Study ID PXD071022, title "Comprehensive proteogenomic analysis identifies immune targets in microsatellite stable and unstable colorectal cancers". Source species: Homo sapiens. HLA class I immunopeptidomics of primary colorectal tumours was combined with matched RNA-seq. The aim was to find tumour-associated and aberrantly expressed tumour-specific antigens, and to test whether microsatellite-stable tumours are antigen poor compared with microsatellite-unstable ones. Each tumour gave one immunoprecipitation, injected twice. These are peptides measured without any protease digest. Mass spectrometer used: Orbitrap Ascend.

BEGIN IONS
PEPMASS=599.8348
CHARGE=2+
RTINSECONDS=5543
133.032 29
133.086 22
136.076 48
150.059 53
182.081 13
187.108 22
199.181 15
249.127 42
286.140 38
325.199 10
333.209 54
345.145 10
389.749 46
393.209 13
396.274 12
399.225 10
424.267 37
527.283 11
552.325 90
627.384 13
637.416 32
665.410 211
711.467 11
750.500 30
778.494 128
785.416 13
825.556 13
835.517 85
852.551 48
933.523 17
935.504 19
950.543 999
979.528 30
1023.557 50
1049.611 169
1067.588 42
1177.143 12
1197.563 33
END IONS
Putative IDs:
  RPAVQLLGDVM, almost certain, 99%
Mods: none
Formula: C52H91N15O15S
Calculated mass: 1197.6540 Da
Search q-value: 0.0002
Species: Homo sapiens
Observed mass: 1197.655 Da
Assignments: 950.543 = b9; 665.410 = b6; 1049.611 = b10; 778.494 = b7; 552.325 = b5; 835.517 = b8; 333.209 = b6^2+; 150.059 = y1; 389.749 = b7^2+; 249.127 = y2; 286.140 = LGD internal; 424.267 = b4; 637.416 = a6; 750.500 = a7; 933.523 = b9-17; 396.274 = a4; 325.199 = b3; 399.225 = LLGD internal